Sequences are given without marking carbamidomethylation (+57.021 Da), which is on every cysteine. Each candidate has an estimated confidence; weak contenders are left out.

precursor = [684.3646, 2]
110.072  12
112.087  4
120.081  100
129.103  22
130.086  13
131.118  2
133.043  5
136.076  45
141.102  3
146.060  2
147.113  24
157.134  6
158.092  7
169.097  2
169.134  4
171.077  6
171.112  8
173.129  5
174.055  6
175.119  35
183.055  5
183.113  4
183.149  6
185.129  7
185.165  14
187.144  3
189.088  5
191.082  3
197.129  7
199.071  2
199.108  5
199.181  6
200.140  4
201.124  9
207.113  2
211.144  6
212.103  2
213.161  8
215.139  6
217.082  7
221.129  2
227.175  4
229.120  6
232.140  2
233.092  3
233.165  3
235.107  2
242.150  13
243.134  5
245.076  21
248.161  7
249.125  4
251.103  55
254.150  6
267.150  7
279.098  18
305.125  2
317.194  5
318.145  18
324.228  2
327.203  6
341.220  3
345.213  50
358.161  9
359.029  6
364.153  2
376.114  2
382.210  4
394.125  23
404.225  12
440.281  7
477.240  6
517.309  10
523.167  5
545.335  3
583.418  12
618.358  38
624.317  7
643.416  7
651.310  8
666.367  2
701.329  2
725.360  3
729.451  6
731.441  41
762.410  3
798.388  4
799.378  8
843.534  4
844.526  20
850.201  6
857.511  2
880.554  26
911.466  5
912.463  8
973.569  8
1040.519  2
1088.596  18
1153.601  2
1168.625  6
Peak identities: {"immonium F": 120.081, "y(1)-H2O": 129.103, "y(1)-NH3": 130.086, "y(1)": 147.113, "a(2)": 189.088, "b(2)-H2O": 199.071, "b(2)": 217.082, "y(2)": 248.161, "y(3)-H2O": 327.203, "y(3)": 345.213, "b(3)": 364.153, "y(5)": 545.335, "y(7)": 729.451, "y(8)": 857.511}
Candidate sequences:
- (fo)-TSFFQALSIPTK [80%]
Measured neutral mass: 1366.715 Da

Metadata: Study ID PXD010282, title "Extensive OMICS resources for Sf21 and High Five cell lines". Species listed for the study: Spodoptera frugiperda and Trichoplusia ni. Cleaved with trypsin. Peaks come from MaxQuant's processed lists, in which most multiply charged fragments are given as 1+.